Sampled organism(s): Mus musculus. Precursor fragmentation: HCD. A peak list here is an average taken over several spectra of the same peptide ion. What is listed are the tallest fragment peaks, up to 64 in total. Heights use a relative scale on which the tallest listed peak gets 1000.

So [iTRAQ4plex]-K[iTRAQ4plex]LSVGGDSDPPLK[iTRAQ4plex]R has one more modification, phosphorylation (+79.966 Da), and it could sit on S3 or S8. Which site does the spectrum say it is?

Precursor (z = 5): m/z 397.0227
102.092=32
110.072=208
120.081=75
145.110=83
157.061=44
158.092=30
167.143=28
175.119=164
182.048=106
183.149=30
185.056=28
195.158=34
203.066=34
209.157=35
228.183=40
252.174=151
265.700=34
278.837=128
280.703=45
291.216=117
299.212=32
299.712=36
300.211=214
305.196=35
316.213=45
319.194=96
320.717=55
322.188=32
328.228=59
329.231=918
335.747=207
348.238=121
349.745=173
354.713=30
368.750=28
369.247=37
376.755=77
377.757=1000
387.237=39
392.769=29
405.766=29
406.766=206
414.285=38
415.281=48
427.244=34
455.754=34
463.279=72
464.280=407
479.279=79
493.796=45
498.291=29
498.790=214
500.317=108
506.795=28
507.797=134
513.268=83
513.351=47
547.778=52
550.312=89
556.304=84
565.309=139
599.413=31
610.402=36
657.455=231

The peptide is [iTRAQ4plex]-K[iTRAQ4plex]LS[Phospho]VGGDSDPPLK[iTRAQ4plex]R, with the modification on S3. With the modification on S3 there is a fit to b5++ at 427.244, b6++ at 455.754 and b7++ at 513.268; with it on S8 there is not.

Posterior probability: 0.99
Ion assignments: whole tag 145.110, y1-NH3 158.092, y1 175.119, internal-DS-H2O 185.056, internal-DS 203.066, b1++ 209.157, y5+++ 252.174, b2++ 265.700, y3++ 280.703, b3-H3PO4++ 300.211, y4-NH3++ 320.717, y4++ 329.231, b4-H3PO4++ 349.745, y5-NH3++ 369.247, y5++ 377.757, b6-H3PO4++ 406.766, b5++ 427.244, b6++ 455.754, b7-H3PO4++ 464.280, b8-H3PO4++ 507.797, b7++ 513.268, b8-H2O++ 547.778, b9-H3PO4++ 565.309, b3-H3PO4 599.413, y4 657.455